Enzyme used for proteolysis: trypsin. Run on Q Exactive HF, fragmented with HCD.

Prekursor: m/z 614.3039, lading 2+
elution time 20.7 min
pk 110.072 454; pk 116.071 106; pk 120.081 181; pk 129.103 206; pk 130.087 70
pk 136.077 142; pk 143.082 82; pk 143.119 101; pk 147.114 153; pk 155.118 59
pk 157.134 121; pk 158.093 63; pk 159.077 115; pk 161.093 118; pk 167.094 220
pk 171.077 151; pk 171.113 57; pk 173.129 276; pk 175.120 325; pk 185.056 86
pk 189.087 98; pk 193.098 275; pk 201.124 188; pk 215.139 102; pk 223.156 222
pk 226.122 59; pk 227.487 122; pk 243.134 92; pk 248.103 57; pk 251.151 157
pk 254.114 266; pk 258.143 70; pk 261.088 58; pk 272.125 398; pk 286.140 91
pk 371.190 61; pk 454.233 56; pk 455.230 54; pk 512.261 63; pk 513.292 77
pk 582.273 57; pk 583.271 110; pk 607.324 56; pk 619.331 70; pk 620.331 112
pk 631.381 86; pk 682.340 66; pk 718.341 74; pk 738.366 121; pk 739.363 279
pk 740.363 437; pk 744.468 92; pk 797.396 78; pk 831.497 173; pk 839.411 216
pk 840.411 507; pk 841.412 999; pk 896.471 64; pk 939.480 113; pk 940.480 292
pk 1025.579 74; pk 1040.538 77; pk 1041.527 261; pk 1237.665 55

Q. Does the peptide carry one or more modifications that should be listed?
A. The answer is no.

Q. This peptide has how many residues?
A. 11 residues long.

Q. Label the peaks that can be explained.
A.
| m/z | ion |
|---|---|
| 175.12 | y1 |
| 582.27 | y4 |
| 738.37 | y6 |
| 839.41 | y7 |
| 189.09 | b2 |
| 158.09 | y1-NH3 |
| 171.08 | b2-H2O |
| 272.13 | b3-H2O |
| 371.19 | b4-H2O |
| 161.09 | a2 |
| 120.08 | immonium F |

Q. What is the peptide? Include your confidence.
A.
  STTVTGVEMFR, very strong, 99%

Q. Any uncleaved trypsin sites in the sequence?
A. Missed cleavages: none.

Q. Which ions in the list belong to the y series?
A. y1, y4, y6 and y7.